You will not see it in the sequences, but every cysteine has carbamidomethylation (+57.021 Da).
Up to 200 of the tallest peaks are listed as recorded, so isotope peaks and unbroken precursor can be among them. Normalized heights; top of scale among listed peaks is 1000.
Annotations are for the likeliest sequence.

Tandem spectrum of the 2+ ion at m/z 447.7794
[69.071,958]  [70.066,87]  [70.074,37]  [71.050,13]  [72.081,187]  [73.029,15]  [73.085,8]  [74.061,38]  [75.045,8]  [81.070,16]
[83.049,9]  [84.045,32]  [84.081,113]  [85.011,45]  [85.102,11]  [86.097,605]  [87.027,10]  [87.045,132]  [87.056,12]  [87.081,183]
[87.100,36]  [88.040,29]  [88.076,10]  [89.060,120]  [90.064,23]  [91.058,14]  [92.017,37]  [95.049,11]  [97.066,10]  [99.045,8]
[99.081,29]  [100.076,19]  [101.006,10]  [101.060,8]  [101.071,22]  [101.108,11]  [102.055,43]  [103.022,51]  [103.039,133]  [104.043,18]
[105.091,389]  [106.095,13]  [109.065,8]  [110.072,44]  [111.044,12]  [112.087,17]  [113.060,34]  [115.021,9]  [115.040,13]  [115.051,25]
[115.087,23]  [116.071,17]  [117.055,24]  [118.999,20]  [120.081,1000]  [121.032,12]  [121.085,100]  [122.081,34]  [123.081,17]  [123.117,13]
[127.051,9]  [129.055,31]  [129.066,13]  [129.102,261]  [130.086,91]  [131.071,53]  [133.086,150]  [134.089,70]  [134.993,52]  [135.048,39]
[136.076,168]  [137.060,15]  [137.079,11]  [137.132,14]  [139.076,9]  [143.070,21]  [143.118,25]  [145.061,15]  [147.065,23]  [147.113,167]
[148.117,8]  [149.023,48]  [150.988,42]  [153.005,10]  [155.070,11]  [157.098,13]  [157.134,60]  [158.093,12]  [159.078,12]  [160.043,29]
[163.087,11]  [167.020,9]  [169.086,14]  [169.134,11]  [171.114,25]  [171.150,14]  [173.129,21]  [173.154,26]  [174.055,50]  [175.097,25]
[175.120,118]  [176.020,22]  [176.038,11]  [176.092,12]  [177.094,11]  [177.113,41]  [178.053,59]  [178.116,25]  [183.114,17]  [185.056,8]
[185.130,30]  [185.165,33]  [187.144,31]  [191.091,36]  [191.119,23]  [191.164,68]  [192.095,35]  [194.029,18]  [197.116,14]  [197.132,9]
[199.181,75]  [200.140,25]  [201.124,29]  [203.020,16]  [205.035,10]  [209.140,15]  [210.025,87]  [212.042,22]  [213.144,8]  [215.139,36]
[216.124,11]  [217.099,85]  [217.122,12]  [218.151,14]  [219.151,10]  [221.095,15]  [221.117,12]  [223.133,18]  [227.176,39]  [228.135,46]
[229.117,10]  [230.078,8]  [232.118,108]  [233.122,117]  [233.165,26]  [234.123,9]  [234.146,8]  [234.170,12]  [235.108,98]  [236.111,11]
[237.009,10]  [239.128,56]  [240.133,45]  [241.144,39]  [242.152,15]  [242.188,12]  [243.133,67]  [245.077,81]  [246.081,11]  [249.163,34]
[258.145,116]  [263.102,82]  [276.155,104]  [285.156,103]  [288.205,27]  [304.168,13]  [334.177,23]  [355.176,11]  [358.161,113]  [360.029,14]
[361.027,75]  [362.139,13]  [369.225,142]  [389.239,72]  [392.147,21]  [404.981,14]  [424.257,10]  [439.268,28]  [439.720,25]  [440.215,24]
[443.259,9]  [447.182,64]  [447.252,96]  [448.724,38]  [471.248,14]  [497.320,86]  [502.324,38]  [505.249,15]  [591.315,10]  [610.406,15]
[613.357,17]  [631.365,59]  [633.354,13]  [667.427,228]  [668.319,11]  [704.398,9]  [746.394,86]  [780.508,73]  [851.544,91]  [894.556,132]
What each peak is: 175.12 [y1], 369.23 [y3], 497.32 [y4], 249.16 [y4++], 610.41 [y5], 667.43 [y6], 780.51 [y7], 115.05 [b1], 228.14 [b2], 285.16 [b3], 158.09 [y1-NH3], 87.06 [a1], 200.14 [a2], 439.27 [precursor-NH3++], 894.56 [precursor], 70.07 [imm(P)], 84.08 [imm(K-NH3)], 86.10 [imm(L/I)], 101.11 [imm(K)], 112.09 [imm(R-NH3)]
Interpretation: [+43.0058]-AIGIKPPR 50%
Measured neutral mass: 893.544 Da

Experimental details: The study's record names Chlamydomonas reinhardtii and Saccharomyces cerevisiae. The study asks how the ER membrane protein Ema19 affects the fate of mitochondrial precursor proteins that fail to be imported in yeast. Sample conditions: material: cell lysate; medium: full medium with 2% glucose; extract: GFP-Trap co-immunoprecipitation, on-bead tryptic digest. Peptides were generated by digestion with trypsin. Source instrument: Q Exactive HF. Fragment peaks have been charge-reduced to 1+ wherever their charge could be determined.